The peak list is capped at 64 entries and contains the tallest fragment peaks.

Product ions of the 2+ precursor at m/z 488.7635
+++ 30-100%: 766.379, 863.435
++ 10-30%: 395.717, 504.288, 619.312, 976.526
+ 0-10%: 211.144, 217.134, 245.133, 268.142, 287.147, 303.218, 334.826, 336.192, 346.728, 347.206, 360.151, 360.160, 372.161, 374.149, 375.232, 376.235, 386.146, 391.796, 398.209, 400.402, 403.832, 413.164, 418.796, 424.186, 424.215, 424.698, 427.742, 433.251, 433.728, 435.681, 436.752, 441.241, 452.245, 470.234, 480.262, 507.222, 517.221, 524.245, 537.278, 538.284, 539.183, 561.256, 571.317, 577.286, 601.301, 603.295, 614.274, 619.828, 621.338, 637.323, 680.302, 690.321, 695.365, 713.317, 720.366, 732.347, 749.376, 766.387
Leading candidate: LPFDSNKR
Conf.: 98%
Modified residues: none
Calculated mass: 975.5138 Da
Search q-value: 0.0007
Source protein: TonB-dependent receptor (CCNA_02895, A0A0H3CBQ7)
Location: 187-194
Precursor neutral mass: 975.512 Da
Ions assigned: 863.435: y7, 619.312: y5, 976.526: precursor, 504.288: y4, 766.387: y6, 601.301: y5-H2O, 303.218: y2, 211.144: b2

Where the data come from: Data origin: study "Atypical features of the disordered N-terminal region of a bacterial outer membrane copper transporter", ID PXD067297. Material from Caulobacter vibrioides NA1000 was analysed. Conditions of this sample: strain: NA1000; medium: PYE. The peptides come from proteins digested with trypsin. Instrument | timsTOF Pro.